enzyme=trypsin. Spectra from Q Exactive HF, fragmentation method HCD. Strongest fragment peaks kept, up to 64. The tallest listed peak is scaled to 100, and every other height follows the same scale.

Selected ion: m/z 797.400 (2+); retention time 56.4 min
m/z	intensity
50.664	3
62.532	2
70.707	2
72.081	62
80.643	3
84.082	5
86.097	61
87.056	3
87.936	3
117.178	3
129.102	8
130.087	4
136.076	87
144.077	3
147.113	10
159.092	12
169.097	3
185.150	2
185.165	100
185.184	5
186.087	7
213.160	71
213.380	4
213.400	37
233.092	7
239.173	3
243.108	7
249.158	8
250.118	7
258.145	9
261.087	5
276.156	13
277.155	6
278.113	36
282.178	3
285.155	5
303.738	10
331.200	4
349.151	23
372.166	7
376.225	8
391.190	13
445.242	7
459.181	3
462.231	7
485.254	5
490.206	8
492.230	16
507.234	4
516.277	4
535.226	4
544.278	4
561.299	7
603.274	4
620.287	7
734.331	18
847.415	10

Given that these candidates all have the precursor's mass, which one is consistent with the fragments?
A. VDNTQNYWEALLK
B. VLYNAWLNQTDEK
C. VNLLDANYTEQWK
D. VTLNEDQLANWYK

B. Series b and y, matched ions: 1 for A, 9 for B, 1 for C and 1 for D.

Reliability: very high, 99%
Marked peaks:
147.113	y1
276.156	y2
492.230	y4
620.287	y5
734.331	y6
847.415	y7
213.160	b2
376.225	b3
561.299	b5
129.102	y1-H2O
130.087	y1-NH3
258.145	y2-H2O
544.278	b5-NH3
185.165	a2
186.087	internal-NA
243.108	internal-NQ
249.158	internal-LY-CO
250.118	internal-YN-CO
277.155	internal-LY
278.113	internal-YN
349.151	internal-YNA
372.166	internal-NAW
459.181	internal-NQTD
462.231	internal-LYNA
535.226	internal-YNAW
72.081	imm. V
84.082	imm. K-NH3
86.097	imm. L/I
87.056	imm. N
136.076	imm. Y
159.092	imm. W